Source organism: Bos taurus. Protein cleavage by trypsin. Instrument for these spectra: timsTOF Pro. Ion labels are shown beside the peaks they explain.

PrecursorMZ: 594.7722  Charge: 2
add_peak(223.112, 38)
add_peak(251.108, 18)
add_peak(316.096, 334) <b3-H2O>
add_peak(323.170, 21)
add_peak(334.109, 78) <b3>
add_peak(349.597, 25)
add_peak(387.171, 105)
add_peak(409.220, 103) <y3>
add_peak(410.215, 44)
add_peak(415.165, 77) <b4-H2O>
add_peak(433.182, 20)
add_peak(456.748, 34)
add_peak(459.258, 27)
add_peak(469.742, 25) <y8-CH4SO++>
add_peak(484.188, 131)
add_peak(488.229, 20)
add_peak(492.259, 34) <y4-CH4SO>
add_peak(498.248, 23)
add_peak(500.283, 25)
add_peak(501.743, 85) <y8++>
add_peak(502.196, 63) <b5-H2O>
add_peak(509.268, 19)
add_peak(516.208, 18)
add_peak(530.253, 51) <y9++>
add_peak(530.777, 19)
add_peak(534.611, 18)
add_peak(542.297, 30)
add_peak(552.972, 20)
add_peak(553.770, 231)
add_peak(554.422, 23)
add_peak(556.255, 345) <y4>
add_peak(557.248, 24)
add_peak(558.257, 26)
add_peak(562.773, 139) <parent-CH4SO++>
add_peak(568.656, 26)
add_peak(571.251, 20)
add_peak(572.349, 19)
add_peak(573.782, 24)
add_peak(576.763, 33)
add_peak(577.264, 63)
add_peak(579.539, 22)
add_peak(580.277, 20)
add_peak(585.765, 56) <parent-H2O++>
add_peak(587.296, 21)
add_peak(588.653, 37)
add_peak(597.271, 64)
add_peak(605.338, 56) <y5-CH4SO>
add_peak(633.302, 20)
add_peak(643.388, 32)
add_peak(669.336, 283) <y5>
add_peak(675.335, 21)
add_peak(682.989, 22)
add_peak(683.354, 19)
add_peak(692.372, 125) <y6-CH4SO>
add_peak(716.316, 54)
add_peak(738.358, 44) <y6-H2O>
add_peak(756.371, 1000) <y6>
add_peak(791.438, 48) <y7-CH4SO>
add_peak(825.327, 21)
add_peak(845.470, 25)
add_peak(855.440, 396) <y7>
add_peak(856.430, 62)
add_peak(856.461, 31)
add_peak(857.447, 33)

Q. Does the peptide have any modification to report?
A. Yes, as follows: oxidation on M3 and oxidation on M7.

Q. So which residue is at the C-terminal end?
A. Arginine, written R.

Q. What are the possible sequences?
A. EGM[+15.9949]VSIM[+15.9949]SFR, 99%